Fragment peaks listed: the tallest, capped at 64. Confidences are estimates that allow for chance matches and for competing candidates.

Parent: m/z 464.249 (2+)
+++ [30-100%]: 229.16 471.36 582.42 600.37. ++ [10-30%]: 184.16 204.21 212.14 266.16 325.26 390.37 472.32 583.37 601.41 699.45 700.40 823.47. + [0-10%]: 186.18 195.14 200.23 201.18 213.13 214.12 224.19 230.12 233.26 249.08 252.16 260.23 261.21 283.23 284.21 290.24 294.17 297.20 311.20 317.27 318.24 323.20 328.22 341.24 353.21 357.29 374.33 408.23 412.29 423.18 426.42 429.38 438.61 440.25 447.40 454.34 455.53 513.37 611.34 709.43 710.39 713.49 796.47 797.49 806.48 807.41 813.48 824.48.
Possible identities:
1. NNVEPNIK - 0.99
Mods: none
Formula: C39H66N12O14
Theoretical neutral mass: 926.4821 Da
Matched intensity: 57%
Backbone bonds with an ion: 6 of 7
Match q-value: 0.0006
Assigned peaks:
471.36,y(4)
582.42,y(5)-18
600.37,y(5)
229.16,b(2)
699.45,y(6)
212.14,b(2)-17
472.32,y(4) iso1
700.40,y(6) iso1
601.41,y(5) iso1
328.22,b(3)
454.34,y(4)-17
260.23,y(2)
311.20,b(3)-17
374.33,y(3)
201.18,a(2)
796.47,y(7)-17
813.48,y(7)
357.29,y(3)-17
797.49,y(7)-17 iso1
440.25,b(4)-17

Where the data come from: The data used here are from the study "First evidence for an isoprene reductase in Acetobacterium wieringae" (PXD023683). The sample: organism: enrichment culture (Acetobacterium wieringae and Comamonas sp.); material: cells; medium: H2/bicarbonate minimal medium; treatment: no isoprene; time: 10 days. Protein digestion was performed with trypsin. These are HCD spectra acquired on Orbitrap Fusion Lumos. Fragment tolerance: 0.5 m/z.